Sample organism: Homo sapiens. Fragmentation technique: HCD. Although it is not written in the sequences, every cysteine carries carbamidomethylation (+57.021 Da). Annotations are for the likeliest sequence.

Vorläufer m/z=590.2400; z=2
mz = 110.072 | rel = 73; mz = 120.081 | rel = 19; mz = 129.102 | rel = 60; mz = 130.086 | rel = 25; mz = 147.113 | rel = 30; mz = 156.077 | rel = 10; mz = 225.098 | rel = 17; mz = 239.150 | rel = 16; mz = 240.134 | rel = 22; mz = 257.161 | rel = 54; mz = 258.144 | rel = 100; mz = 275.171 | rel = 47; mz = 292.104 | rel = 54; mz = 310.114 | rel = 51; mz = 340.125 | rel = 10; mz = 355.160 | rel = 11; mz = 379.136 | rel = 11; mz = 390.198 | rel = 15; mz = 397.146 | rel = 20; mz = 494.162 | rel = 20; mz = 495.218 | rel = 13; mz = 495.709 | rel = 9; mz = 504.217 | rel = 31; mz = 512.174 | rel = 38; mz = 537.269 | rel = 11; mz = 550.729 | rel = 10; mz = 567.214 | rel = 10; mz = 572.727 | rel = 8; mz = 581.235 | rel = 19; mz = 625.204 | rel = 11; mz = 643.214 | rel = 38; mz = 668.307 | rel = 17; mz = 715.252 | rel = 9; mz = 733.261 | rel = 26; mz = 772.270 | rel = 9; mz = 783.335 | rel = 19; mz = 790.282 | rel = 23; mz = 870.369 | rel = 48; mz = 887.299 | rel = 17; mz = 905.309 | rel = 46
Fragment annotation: H immonium 110.072 | F immonium 120.081 | y1-H2O 129.102 | y1-NH3 130.086 | y1 147.113 | internal-HS 225.098 | y2-H2O 257.161 | y2-NH3 258.144 | y2 275.171 | b3-H2O 292.104 | b3 310.114 | internal-DHS 340.125 | b4-H2O 379.136 | y3 390.198 | b4 397.146 | b5-H2O 494.162 | y8^2 504.217 | b5 512.174 | y4 537.269 | prec-H2O^2 581.235 | b6-H2O 625.204 | b6 643.214 | y5 668.307 | b7-H2O 772.270 | y6 783.335 | b7 790.282 | y7 870.369 | b8-H2O 887.299 | b8 905.309
Sequence: GDHSDMFN[Deamidated]QK, 0.99
PTMs: deamidation on N8 | Formula: C48H70N14O19S | Theoretical neutral mass: 1178.4662 Da | Precursor mass error: -0.7 ppm | Intensity explained: 87% | Species: Homo sapiens